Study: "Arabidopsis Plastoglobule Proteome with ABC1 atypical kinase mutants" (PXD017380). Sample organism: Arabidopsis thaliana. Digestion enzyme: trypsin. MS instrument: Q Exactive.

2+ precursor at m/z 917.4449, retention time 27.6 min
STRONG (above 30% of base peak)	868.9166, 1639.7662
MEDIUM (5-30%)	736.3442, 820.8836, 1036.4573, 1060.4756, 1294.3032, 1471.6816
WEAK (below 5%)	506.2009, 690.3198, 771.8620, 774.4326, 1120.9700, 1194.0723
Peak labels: y6 = 690.3198, y10 = 1060.4756, y15 = 1471.6816, y15++ = 736.3442, y16++ = 771.8620, y17 = 1639.7662, y18++ = 868.9166
Match: PPPAPSGGLPGTDNSDQAR 90%
Modifications: none; Monoisotopic mass: 1832.8653 Da; Observed mass: 1832.875 Da; Order taken from the database: P5-L9, P10-D13, N14-R19